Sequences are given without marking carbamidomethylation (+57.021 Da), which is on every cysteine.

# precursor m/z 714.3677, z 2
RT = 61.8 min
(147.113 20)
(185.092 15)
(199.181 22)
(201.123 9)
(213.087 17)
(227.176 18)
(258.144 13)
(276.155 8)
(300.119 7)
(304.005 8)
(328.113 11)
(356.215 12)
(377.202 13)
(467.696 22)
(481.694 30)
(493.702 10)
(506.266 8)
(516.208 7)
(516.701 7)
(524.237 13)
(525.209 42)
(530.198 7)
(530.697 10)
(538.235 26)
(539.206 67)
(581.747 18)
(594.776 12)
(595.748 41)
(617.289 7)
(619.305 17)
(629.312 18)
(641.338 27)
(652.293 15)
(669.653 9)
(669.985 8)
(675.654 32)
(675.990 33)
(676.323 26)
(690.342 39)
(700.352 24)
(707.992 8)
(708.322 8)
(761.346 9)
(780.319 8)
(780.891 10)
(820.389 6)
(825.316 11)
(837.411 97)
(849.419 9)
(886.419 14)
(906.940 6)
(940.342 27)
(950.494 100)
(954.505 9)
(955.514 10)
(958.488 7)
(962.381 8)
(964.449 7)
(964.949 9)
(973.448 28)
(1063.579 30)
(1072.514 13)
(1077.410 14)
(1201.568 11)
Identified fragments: {"y6": 700.35, "y8 +GE": 886.42, "y9 +S": 973.45, "y10 +V": 1072.51, "y11 +E": 1201.57, "b2 +LL": 227.18, "b3 +E": 356.22, "a2": 199.18}
Putative peptide: LLEVSGEPANGWR, 90%
Monoisotopic mass: 1426.7205 Da
Error: +0.3 ppm
Explained intensity: 12%
Bond coverage: 5 of 12
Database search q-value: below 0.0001
Neutral mass: 1426.721 Da
Residues the ladder does not order: G6-E7, P8-R13
Likely interfering peptide: DPDDHTVCHLLFANQTEK (3+, m/z 714.00): y1 147.11, b2 213.09, y2 276.16, b3 328.11, y3 377.20, y5 619.31, y6 690.34, b7 780.32, y7 837.41, b8 940.34, y8 950.49, y9 1063.58, b9 1077.41

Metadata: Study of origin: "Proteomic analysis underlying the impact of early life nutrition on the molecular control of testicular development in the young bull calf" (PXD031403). The sample was prepared from Bos taurus. Testis tissue homogenized, digested with PreOmics iST kit; label-free DDA on Q Exactive HF-X with M-Class UPLC, C18 column, 85 min gradient. Experimental condition: material: testes parenchyma. The proteins underwent trypsin digestion. These are HCD spectra.